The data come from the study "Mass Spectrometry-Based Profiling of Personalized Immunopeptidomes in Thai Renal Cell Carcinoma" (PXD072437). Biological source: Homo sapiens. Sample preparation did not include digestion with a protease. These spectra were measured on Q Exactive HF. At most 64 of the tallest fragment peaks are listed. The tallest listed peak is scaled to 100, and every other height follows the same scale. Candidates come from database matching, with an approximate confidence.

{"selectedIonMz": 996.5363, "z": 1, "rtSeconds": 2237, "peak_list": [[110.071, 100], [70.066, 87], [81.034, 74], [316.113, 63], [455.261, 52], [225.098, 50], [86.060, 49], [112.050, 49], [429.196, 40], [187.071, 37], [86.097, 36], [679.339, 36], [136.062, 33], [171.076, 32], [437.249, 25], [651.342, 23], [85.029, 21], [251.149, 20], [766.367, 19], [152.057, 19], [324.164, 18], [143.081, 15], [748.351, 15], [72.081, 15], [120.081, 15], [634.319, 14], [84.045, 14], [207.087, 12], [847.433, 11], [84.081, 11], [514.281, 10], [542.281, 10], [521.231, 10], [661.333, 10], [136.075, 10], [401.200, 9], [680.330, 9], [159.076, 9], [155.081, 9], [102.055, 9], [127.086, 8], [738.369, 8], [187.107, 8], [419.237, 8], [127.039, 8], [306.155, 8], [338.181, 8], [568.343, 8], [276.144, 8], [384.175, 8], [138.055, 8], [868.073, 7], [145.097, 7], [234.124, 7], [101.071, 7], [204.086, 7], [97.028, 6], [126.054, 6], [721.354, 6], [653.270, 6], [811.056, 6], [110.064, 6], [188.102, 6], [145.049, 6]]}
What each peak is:
* 455.261 = y4
* 568.343 = y5
* 187.071 = b2
* 316.113 = b3
* 429.196 = b4
* 542.281 = b5
* 679.339 = b6
* 766.367 = b7
* 437.249 = y4-H2O
* 661.333 = b6-H2O
* 847.433 = b8-H2O
* 159.076 = a2
* 401.200 = a4
* 651.342 = a6
* 306.155 = int(HSV-H2O)
* 324.164 = int(HSV)
* 338.181 = int(LHS)
* 72.081 = imm V
* 84.045 = imm E-H2O
* 86.097 = imm L/I
* 102.055 = imm E
* 110.071 = imm H
Best hit: GEELLHSVL
Reliability: very strong, 99%
PTMs: none
Formula: C44H73N11O15
Error: +0.3 ppm
Organism: Homo sapiens
Order not fixed by the main ion series: G1-E2, V8-L9